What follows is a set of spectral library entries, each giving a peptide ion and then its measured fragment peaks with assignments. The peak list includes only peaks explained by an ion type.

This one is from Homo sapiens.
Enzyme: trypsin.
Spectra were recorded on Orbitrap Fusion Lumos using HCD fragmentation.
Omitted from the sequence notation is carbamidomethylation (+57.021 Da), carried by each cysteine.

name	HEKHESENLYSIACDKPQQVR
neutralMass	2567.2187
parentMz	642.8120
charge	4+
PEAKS
175.12 / 47 [y1];
226.12 / 13 [int. PQ];
267.11 / 18 [b2];
347.10 / 19 [int. ACD];
439.19 / 14 [b7++];
487.70 / 29 [b8-NH3++];
496.21 / 41 [b8++];
515.75 / 20 [y8++];
551.28 / 47 [y9++];
552.76 / 52 [b9++];
607.82 / 29 [y10++];
627.36 / 100 [y5];
634.28 / 28 [b10++];
638.31 / 12 [precursor-H2O++++];
638.56 / 27 [precursor-NH3++++];
638.81 / 20 [precursor-NH3++++ isotope];
651.33 / 73 [y11++];
668.80 / 14 [b11-H2O++];
677.81 / 16 [b11++];
732.87 / 85 [y12++];
755.45 / 25 [y6];
789.41 / 17 [y13++];
870.48 / 20 [y7];
1030.50 / 30 [y8];
1101.55 / 35 [y9]
How sure: very high

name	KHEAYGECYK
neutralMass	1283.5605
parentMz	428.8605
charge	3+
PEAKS
129.10 / 35 [y1-H2O];
130.09 / 15 [y1-NH3];
133.04 / 10 [imm C(cam)];
136.08 / 100 [imm Y];
147.11 / 22 [y1];
225.11 / 6 [b4-NH3++];
249.13 / 14 [b2-NH3];
266.16 / 7 [b2];
310.18 / 20 [y2];
320.14 / 11 [int. HEA-H2O];
338.15 / 6 [int. HEA];
347.10 / 16 [int. GEC];
378.18 / 8 [b3-NH3];
395.20 / 7 [b3];
410.17 / 10 [y6++];
448.23 / 11 [b4-H2O];
449.21 / 12 [b4-NH3];
466.24 / 14 [b4];
470.21 / 29 [y3];
581.24 / 6 [y4-H2O];
599.25 / 11 [y4];
638.26 / 8 [y5-H2O];
656.27 / 65 [y5];
819.33 / 11 [y6]
How sure: very high

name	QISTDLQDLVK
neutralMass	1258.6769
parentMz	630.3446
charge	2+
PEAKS
129.10 / 27 [y1-H2O];
130.09 / 11 [y1-NH3];
147.11 / 25 [y1];
173.13 / 14 [int. IS-CO];
201.12 / 14 [int. IS];
214.16 / 71 [a2];
224.14 / 13 [b2-H2O];
225.12 / 7 [b2-NH3];
229.12 / 7 [int. DL];
242.15 / 18 [b2];
246.18 / 14 [y2];
286.10 / 8 [int. STD-H2O];
304.11 / 7 [int. STD];
311.17 / 7 [b3-H2O];
312.16 / 11 [b3-NH3];
357.18 / 7 [int. DLQ];
359.27 / 10 [y3];
474.29 / 15 [y4];
527.25 / 12 [b5-H2O];
528.23 / 8 [b5-NH3];
602.35 / 20 [y5];
621.34 / 64 [precursor-H2O++];
715.44 / 35 [y6];
830.46 / 48 [y7];
883.42 / 23 [b8-H2O];
931.51 / 20 [y8];
996.50 / 12 [b9-H2O];
1018.54 / 100 [y9];
1095.57 / 7 [b10-H2O]
How sure: very high

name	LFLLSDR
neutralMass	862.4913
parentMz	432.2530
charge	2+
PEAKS
120.08 / 46 [imm F];
158.09 / 3 [y1-NH3];
175.12 / 24 [y1];
199.18 / 5 [int. LL-CO];
227.18 / 2 [int. LL];
233.16 / 72 [a2];
261.16 / 30 [b2];
302.17 / 2 [y5++];
360.15 / 7 [y3-NH3];
374.24 / 5 [b3];
377.18 / 17 [y3];
472.25 / 3 [y4-H2O];
490.26 / 47 [y4];
586.32 / 3 [y5-NH3];
603.34 / 100 [y5];
750.41 / 31 [y6]
How sure: very high